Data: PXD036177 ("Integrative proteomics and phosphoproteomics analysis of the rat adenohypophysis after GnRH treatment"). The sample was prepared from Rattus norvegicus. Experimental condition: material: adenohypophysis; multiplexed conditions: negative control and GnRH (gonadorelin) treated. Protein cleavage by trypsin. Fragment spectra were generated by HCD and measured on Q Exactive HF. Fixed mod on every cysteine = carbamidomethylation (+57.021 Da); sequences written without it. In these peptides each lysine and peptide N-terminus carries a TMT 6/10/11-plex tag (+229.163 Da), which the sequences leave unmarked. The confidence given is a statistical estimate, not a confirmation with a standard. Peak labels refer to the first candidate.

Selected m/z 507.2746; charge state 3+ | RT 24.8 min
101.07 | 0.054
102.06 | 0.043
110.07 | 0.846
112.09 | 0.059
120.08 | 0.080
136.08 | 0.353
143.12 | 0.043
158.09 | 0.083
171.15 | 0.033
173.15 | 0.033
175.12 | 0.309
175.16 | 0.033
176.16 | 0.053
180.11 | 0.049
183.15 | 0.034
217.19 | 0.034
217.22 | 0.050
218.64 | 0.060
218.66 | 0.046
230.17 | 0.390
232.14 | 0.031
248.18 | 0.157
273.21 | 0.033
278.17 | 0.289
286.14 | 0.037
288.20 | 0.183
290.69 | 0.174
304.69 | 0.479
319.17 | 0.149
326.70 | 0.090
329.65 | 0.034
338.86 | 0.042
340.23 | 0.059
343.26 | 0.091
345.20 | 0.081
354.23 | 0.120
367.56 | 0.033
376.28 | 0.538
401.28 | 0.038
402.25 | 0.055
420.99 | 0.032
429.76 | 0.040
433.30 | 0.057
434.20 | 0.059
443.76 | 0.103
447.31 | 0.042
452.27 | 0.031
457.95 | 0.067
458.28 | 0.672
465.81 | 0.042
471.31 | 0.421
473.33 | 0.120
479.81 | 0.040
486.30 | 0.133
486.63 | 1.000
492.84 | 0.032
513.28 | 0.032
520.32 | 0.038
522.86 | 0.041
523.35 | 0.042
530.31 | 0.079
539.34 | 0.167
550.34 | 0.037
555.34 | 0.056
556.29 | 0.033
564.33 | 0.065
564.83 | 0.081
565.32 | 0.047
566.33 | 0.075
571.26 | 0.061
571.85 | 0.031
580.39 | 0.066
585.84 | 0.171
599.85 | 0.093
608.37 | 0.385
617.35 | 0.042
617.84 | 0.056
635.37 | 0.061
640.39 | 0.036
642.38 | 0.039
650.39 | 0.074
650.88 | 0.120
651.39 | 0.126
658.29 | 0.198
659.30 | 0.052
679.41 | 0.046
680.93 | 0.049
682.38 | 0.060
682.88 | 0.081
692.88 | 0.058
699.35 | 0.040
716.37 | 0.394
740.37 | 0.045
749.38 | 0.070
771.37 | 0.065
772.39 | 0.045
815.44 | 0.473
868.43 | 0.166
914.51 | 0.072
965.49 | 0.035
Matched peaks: {"y1 +R": 175.12, "y3 +GS": 319.17, "y4 +D": 434.20, "y5 +H": 571.26, "y5^2": 286.14, "y6 +S": 658.29, "y6^2": 329.65, "y7 +I": 771.37, "y8 +P": 868.43, "y9 +P": 965.49, "b1 +D": 345.20, "b2 +L": 458.28, "b3 +P": 555.34, "y1-17": 158.09, "Imm-H": 110.07, "Imm-R-17": 112.09, "cleaved tag": 230.17}
ID: DLPPPISHDGSR [confident, 99%]
Modified residues: only the fixed ones; Chemical formula: C63[13C]4H107N18[15N]O21; Theoretical neutral mass: 1518.7993 Da; Explained intensity: 27%; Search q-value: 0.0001; Taxon: Rattus norvegicus; Neutral mass: 1518.802 Da